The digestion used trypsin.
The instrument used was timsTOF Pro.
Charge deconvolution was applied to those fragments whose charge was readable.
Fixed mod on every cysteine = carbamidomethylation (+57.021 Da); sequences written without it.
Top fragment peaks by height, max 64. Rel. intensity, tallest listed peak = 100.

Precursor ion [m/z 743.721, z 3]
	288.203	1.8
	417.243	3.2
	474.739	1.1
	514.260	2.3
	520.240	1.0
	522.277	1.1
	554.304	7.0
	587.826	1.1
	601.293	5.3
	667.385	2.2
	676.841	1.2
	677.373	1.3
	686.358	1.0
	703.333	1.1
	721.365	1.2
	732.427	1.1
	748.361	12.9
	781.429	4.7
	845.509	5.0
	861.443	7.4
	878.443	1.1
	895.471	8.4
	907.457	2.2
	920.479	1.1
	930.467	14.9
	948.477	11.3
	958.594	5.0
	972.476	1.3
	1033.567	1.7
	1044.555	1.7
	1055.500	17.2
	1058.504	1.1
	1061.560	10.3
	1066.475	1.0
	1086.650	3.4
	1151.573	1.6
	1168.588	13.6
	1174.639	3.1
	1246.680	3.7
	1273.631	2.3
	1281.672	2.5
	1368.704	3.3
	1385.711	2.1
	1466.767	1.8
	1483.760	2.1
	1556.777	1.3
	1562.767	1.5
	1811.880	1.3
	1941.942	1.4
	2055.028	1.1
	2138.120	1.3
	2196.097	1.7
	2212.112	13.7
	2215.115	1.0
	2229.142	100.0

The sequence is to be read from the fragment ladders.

For precursor m/z 743.721 and charge 3+: neutral mass 2228.141 Da.

y ladder as read from the C-terminus, with water plus a proton (19.018) as the base:
y2 288.203: +269.185 = a gap that fits L/I + R (order open)
y3 417.243: +129.040 = E
y4 554.304: +137.061 = H
y5 667.385: +113.081 = L/I
y6 781.429: +114.044 = N
y7 895.471: +114.042 = N
y8 1055.500: +160.029 = C(+57.02)
y9 1168.588: +113.088 = L/I
y10 1281.672: +113.084 = L/I
y11 1368.704: +87.032 = S
Between the last y ion and the whole peptide (MH+): 860.44 = an unassigned stretch

b ions in order from the N-terminus, measured from a proton (1.007):
b? 514.260: +513.253 = an unassigned stretch
b? 601.293: +87.033 = S
b? 748.361: +147.068 = F
b? 861.443: +113.082 = L/I
b? 948.477: +87.034 = S
b? 1061.560: +113.083 = L/I
b? 1174.639: +113.079 = L/I
b? 1562.767: +388.128 = an unassigned stretch
b? 1941.942: +379.175 = an unassigned stretch
b? 2055.028: +113.086 = L/I
Subtracting water and the last b ion from MH+: 156.11 = R

Putting the steps together: {513.253}SFLSLLCNNLHELR. This is not a full sequence. Any L could be I.

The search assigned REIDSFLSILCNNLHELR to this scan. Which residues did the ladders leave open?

REID weighs 513.255, for the gap of 513.253.
Peptide mass: 2228.137 Da (calculated).

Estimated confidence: high
Peak identities: 288.203 [y_2], 417.243 [y_3], 474.739 [b_8^2], 514.260 [b_4], 522.277 [b_9-H2O^2], 554.304 [y_4], 587.826 [b_10^2], 601.293 [b_5], 667.385 [y_5], 748.361 [b_6], 781.429 [y_6], 861.443 [b_7], 878.443 [y_7-NH3], 895.471 [y_7], 920.479 [a_8], 930.467 [b_8-H2O], 948.477 [b_8], 1033.567 [a_9], 1055.500 [y_8], 1061.560 [b_9], 1168.588 [y_9], 1174.639 [b_10], 1281.672 [y_10], 1368.704 [y_11], 1562.767 [b_13], 1941.942 [b_16], 2055.028 [b_17], 2229.142 [precursor]